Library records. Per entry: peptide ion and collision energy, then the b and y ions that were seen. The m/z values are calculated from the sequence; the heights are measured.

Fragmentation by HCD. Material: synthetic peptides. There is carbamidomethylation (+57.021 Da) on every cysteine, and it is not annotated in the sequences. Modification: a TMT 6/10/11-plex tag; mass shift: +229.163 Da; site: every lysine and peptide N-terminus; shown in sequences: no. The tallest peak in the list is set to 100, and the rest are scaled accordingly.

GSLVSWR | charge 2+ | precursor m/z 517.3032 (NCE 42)
{175.1190, 100%} = y1
{287.1917, 12%} = b1
{361.1983, 12%} = y2
{374.2237, 36%} = b2
{448.2303, 9%} = y3
{487.3078, 95%} = b3
{547.2987, 9%} = y4
{586.3762, 68%} = b4
{660.3828, 6%} = y5
{673.4082, 53%} = b5
{747.4148, 7%} = y6

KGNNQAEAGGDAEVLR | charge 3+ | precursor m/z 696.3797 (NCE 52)
{175.1190, 100%} = y1
{288.2030, 14%} = y2
{294.2177, 6%} = b1^2
{322.7284, 6%} = b2^2
{379.7499, 19%} = b3^2
{387.2714, 23%} = y3
{436.7714, 36%} = b4^2
{500.8006, 36%} = b5^2
{516.3140, 4%} = y4
{536.3192, 15%} = b6^2
{587.3511, 38%} = y5
{600.8405, 13%} = b7^2
{636.3591, 1%} = b8^2
{644.4496, 2%} = b2
{664.8698, 1%} = b9^2
{693.3805, 1%} = b10^2
{702.3781, 2%} = y6
{750.8940, 4%} = b11^2
{758.4925, 4%} = b3
{816.4210, 4%} = y8
{872.5354, 6%} = b4
{887.4581, 6%} = y9
{1000.5940, 2%} = b5
{1016.5007, 2%} = y10
{1087.5378, 2%} = y11

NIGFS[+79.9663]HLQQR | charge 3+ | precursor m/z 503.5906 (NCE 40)
{175.1190, 78%} = y1
{303.1775, 15%} = y2
{341.1932, 9%} = y5^2
{344.2131, 61%} = b1
{431.2361, 71%} = y3
{457.2972, 38%} = b2
{514.3187, 76%} = b3
{544.3202, 100%} = y4
{661.3871, 24%} = b4
{681.3791, 11%} = y5

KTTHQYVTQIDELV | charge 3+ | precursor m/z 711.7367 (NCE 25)
{118.0863, 3%} = y1
{231.1703, 24%} = y2
{463.7948, 3%} = b4^2
{527.8241, 6%} = b5^2
{609.3558, 12%} = b6^2
{658.8900, 28%} = b7^2
{709.4138, 15%} = b8^2
{773.4431, 46%} = b9^2
{829.9852, 34%} = b10^2
{887.4986, 34%} = b11^2
{952.0199, 100%} = b12^2
{1008.5620, 4%} = b13^2

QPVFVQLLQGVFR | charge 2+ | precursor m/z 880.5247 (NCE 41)
{175.1190, 38%} = y1
{322.1874, 6%} = y2
{358.2288, 100%} = b1
{421.2558, 3%} = y3
{455.2816, 10%} = b2
{478.2773, 13%} = y4
{554.3500, 18%} = b3
{606.3358, 6%} = y5
{701.4184, 30%} = b4
{719.4199, 6%} = y6
{800.4868, 15%} = b5
{832.5040, 10%} = y7
{928.5453, 18%} = b6
{960.5625, 11%} = y8
{1041.6294, 7%} = b7
{1059.6310, 9%} = y9
{1206.6993, 16%} = y10
{1305.7678, 4%} = y11
{1402.8206, 46%} = y12

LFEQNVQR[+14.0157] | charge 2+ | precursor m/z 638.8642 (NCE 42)
{189.1346, 100%} = y1
{317.1932, 8%} = y2
{343.2543, 61%} = b1
{416.2616, 5%} = y3
{490.3227, 41%} = b2
{530.3045, 6%} = y4
{619.3653, 44%} = b3
{658.3631, 15%} = y5
{747.4238, 34%} = b4
{787.4057, 9%} = y6
{861.4668, 42%} = b5
{934.4741, 17%} = y7
{960.5352, 7%} = b6
{1088.5938, 2%} = b7

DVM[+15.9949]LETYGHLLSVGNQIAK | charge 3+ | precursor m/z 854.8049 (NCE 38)
{345.1971, 24%} = b1
{376.2757, 100%} = y1
{444.2656, 17%} = b2
{447.3128, 75%} = y2
{560.3969, 38%} = y3
{591.3010, 22%} = b3
{646.3131, 83%} = b9^2
{688.4555, 14%} = y4
{702.8552, 27%} = b10^2
{704.3850, 11%} = b4
{759.3972, 11%} = b11^2
{802.4984, 17%} = y5
{802.9132, 5%} = b12^2
{833.4276, 27%} = b5
{859.5199, 62%} = y6
{934.4753, 19%} = b6
{958.5883, 21%} = y7
{1045.6204, 40%} = y8
{1097.5386, 15%} = b7
{1154.5601, 41%} = b8
{1158.7043, 21%} = y9
{1271.7885, 9%} = y10